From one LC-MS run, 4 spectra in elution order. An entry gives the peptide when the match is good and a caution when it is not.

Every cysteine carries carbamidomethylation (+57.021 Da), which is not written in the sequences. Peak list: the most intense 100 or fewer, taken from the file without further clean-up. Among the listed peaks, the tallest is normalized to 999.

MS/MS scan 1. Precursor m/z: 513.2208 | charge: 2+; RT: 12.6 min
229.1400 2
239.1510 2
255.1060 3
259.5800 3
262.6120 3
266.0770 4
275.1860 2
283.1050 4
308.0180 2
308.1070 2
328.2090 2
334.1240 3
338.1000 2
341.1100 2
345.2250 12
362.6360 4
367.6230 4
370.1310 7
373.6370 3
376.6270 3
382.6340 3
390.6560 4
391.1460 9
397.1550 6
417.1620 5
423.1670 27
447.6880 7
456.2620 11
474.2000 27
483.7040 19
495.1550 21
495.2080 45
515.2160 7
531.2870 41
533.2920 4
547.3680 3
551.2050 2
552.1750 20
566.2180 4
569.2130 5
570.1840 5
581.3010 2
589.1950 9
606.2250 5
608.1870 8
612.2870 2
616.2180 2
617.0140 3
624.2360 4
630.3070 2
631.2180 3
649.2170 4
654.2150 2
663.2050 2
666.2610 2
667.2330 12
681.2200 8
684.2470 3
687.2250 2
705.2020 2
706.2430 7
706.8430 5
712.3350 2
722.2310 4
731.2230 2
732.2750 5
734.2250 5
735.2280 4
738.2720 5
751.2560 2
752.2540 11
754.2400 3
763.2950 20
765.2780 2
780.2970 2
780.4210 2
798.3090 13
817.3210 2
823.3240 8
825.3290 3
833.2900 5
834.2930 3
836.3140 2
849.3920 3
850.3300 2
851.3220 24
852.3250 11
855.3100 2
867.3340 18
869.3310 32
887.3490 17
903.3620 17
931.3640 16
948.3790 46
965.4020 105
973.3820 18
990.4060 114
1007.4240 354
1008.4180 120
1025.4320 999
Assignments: 345.2250 [y3 +AVR], 531.2870 [y5 +GE], 798.3090 [y7 +ND[+37.9469]], 495.1550 [b4], 552.1750 [b5 +G], 681.2200 [b6 +E], 752.2540 [b7 +A], 851.3220 [b8 +V], 456.2620 [y4-H2O], 666.2610 [y6-H2O], 667.2330 [y6-NH3], 334.1240 [y6-NH3²⁺], 780.2970 [y7-H2O], 390.6560 [y7-H2O²⁺], 391.1460 [y7-NH3²⁺], 447.6880 [y8-NH3²⁺], 663.2050 [b6-H2O], 823.3240 [a8], 1025.4320 [prec], 852.3250 [b8 iso1]
Assignment: NINDGEAVR with a calcium ion in place of two protons (+37.947 Da) (unlocalised), uncertain

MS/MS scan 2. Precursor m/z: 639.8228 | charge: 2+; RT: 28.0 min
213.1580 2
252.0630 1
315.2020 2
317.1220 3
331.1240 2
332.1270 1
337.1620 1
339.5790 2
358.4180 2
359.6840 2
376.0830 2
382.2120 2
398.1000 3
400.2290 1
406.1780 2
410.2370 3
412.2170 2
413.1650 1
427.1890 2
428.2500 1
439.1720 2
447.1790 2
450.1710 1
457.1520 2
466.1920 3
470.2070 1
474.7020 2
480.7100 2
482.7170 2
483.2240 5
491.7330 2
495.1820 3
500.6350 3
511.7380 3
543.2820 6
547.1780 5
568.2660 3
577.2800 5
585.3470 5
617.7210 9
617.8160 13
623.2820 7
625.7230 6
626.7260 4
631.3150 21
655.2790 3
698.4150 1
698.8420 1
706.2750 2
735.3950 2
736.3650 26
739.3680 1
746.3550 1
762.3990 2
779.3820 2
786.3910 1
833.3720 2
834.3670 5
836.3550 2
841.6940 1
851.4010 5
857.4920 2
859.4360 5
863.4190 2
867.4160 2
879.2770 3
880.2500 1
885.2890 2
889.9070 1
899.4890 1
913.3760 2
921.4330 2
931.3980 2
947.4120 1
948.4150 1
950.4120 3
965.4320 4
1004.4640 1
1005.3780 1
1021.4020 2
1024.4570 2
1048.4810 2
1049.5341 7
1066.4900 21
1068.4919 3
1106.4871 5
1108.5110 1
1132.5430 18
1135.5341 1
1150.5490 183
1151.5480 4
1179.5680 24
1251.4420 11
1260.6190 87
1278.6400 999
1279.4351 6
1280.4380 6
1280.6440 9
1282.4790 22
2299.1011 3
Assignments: 315.2020 [y3 +PAK], 585.3470 [y6 +GVN], 698.4150 [y7 +L], 851.4010 [y8 +D[+37.9469]], 965.4320 [y9 +N], 483.2240 [y9²⁺], 1066.4900 [y10 +T], 1179.5680 [y11 +L], 213.1580 [b2 +VL], 428.2500 [b4 +TN], 1132.5430 [b11], 412.2170 [y4-NH3], 834.3670 [y8-NH3], 474.7020 [y9-NH3²⁺], 1048.4810 [y10-H2O], 410.2370 [b4-H2O], 833.3720 [b8-NH3], 947.4120 [b9-NH3], 631.3150 [prec-NH3²⁺], 1278.6400 [prec], 948.4150 [b9-NH3 iso1]
Assignment: VLTNDLGVNPAK and a calcium ion in place of two protons (+37.947 Da), position not fixed by the fragments, uncertain

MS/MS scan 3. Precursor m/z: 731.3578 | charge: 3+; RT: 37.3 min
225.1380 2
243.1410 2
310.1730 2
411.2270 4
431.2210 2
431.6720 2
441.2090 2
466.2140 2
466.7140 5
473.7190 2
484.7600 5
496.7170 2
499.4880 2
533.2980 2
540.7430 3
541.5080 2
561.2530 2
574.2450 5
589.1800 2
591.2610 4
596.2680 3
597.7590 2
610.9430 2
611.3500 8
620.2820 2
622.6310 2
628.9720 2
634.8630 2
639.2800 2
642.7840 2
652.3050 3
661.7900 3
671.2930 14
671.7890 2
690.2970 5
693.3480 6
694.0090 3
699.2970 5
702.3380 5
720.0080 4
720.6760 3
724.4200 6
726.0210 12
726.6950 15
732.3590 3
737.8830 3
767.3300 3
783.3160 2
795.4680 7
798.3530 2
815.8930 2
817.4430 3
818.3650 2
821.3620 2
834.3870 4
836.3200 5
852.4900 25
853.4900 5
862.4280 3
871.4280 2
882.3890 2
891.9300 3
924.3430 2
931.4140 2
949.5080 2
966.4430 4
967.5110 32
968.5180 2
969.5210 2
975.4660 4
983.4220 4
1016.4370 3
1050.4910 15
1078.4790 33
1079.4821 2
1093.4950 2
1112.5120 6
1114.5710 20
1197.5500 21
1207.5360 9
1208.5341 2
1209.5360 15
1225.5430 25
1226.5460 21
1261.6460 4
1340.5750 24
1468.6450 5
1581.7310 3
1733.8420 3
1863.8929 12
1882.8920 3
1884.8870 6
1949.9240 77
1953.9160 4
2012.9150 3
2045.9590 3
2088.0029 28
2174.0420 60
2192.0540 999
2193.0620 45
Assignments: 310.1730 [y2 +YK], 411.2270 [y3 +T], 611.3500 [y5 +SL], 724.4200 [y6 +L], 795.4680 [y7 +A], 852.4900 [y8 +G], 967.5110 [y9 +N[+0.9840]], 1114.5710 [y10 +F], 1261.6460 [y11 +F], 1733.8420 [y15], 1949.9240 [y17 +SE], 975.4660 [y17²⁺], 243.1410 [b2 +NK], 574.2450 [b5 +SED], 702.3380 [b6 +K], 931.4140 [b8 +ND], 466.2140 [b8²⁺], 1078.4790 [b9 +F], 1225.5430 [b10 +F], 1340.5750 [b11 +N[+0.9840]], 699.2970 [b12²⁺ +G], 1468.6450 [b13 +A], 1581.7310 [b14 +L], 1882.8920 [b17 +SLT], 2045.9590 [b18 +Y], 949.5080 [y9-H2O], 966.4430 [y17-H2O²⁺], 225.1380 [b2-H2O], 441.2090 [b4-H2O], 1207.5360 [b10-H2O], 661.7900 [b11-H2O²⁺], 690.2970 [b12-H2O²⁺], 1050.4910 [a9], 1197.5500 [a10], 2192.0540 [prec], 853.4900 [y8 iso1], 968.5180 [y9 iso1], 969.5210 [y9 iso2], 1079.4821 [b9 iso1], 1208.5341 [b10-H2O iso1], 1226.5460 [b10 iso1], 2193.0620 [prec iso1]
Assignment: NKSEDKNDFFN[+0.9840]GALSLTYK, uncertain

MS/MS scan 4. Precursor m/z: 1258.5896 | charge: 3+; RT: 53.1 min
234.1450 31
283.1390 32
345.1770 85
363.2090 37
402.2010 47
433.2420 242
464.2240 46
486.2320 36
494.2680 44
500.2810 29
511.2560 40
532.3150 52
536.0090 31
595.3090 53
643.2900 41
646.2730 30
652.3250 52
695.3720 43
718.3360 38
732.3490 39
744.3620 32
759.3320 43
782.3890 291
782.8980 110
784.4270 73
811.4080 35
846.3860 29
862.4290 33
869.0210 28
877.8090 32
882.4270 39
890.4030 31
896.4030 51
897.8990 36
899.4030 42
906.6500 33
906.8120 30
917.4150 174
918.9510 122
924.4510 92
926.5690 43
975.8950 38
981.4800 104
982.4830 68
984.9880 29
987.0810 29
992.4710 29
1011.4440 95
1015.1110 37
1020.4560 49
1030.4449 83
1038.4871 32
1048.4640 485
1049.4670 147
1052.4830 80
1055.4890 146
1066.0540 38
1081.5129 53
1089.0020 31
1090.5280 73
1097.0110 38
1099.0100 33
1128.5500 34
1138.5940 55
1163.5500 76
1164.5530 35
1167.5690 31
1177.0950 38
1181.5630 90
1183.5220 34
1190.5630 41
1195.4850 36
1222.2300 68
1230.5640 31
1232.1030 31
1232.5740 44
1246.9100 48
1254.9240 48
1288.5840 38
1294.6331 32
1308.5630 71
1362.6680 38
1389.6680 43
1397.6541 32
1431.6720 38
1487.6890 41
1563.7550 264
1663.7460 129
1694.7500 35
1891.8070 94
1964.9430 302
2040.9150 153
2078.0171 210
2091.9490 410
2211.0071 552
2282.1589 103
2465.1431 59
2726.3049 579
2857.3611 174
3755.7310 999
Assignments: 234.1450 [y2 +SK], 433.2420 [y4 +AQ], 532.3150 [y5 +V], 695.3720 [y6 +Y], 924.4510 [y8 +ND], 981.4800 [y9 +G], 1052.4830 [y10 +A], 1181.5630 [y11 +E], 1294.6331 [y12 +L], 1563.7550 [y15 +PAT], 782.3890 [y15²⁺], 918.9510 [y18²⁺ +TAT], 1964.9430 [y19 +Q], 2078.0171 [y20 +I], 2726.3049 [y26], 2857.3611 [y27 +M], 486.2320 [b4], 759.3320 [b6 +SW], 846.3860 [b7 +S], 917.4150 [b8 +A], 1048.4640 [b9 +M], 1308.5630 [b11 +PY], 2211.0071 [b20], 345.1770 [y3-NH3], 1163.5500 [y11-H2O], 1081.5129 [y21-NH3²⁺], 1167.5690 [y23-NH3²⁺], 899.4030 [b8-H2O], 1030.4449 [b9-H2O], 2091.9490 [b19-H2O], 1020.4560 [a9], 402.2010 [int(QTAT)], 982.4830 [y9 iso1], 1049.4670 [b9 iso1], 1164.5530 [y11-H2O iso1]
Assignment: LAWDSWSAMPYDATTIQTATPATLEAGNDYVAQSK, secure
Taxon: Flavobacterium johnsoniae

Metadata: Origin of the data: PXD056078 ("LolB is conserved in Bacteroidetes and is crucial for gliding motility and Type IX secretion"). The sample analysed here came from Flavobacterium johnsoniae. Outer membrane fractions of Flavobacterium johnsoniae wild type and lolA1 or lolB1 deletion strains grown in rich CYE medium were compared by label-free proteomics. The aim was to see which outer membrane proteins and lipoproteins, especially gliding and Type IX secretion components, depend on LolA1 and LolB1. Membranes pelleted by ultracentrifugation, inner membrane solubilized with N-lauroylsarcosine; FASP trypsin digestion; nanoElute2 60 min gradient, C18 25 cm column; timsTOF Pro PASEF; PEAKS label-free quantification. The protease here was trypsin. Acquired on timsTOF Pro.